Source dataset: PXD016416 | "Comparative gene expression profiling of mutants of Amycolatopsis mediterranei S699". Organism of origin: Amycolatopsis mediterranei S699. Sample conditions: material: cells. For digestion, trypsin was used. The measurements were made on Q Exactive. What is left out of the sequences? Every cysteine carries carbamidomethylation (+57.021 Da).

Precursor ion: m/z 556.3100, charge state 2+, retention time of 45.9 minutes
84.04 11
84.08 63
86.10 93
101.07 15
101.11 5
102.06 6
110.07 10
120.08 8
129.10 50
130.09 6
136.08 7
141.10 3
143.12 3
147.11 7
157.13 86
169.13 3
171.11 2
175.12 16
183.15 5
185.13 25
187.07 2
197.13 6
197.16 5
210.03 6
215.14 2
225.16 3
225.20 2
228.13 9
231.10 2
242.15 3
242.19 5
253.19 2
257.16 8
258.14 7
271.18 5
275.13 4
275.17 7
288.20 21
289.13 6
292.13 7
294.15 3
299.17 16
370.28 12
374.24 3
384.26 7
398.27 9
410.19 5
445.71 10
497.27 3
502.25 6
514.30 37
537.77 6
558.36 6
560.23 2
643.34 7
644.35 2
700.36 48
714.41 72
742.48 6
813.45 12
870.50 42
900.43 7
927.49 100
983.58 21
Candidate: AIGGLGEPELR (prob. 0.99)
Modified residues: none | Molecular formula: C48H82N14O16 | Precursor error: +1.9 ppm | Explained intensity: 50% | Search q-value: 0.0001 | Protein match: Mycothiol-dependent maleylpyruvate isomerase (RAM_03965, A0A9R0U692) | Residues: 24-34 | Measured neutral mass: 1110.605 Da | Residues whose order the peaks leave open: A1-I2, P8-E9
Explained peaks: 84.04 = immonium E-H2O, 86.10 = immonium L/I, 102.06 = immonium E, 143.12 = int IG-CO, 157.13 = a2, 171.11 = int IG, 175.12 = y1, 185.13 = b2, 187.07 = int GE, 228.13 = int IGG, 242.15 = b3, 271.18 = y2-NH3, 288.20 = y2, 299.17 = b4, 497.27 = y4-NH3, 514.30 = y4, 643.34 = y5, 700.36 = y6, 927.49 = y9